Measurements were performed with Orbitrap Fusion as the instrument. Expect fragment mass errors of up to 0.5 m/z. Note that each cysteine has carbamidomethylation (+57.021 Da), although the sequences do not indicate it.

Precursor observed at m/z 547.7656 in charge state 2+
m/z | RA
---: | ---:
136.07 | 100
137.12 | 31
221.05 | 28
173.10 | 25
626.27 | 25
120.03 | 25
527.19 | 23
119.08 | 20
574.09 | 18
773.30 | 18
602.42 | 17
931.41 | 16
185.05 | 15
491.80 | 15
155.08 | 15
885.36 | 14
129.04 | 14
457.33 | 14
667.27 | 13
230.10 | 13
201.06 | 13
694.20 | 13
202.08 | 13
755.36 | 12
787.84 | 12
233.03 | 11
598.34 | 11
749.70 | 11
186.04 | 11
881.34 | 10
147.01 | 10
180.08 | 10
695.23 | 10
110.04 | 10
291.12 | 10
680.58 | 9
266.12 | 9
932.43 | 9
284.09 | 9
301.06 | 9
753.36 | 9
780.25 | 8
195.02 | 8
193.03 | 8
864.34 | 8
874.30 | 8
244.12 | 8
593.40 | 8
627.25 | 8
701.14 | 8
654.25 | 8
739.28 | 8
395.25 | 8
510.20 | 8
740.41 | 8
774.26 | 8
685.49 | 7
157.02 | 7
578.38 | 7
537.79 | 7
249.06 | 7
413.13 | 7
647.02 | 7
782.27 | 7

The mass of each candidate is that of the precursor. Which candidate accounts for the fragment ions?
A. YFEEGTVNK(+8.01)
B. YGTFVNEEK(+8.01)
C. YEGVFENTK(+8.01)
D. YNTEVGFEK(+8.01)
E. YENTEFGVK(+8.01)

Result: B, YGTFVNEEK(+8.01). b and y ions matched to peaks: 3 for A, 9 for B, 2 for C, 3 for D and 3 for E.

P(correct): 99%
Peak assignments: 155.08 is y1, 284.09 is y2, 413.13 is y3, 527.19 is y4, 626.27 is y5, 773.30 is y6, 874.30 is y7, 931.41 is y8, 221.05 is b2, 266.12 is y2-H2O, 395.25 is y3-H2O, 510.20 is y4-NH3, 755.36 is y6-H2O, 193.03 is a2, 654.25 is a6, 120.03 is immonium F, 627.25 is y5 isotope, 774.26 is y6 isotope, 932.43 is y8 isotope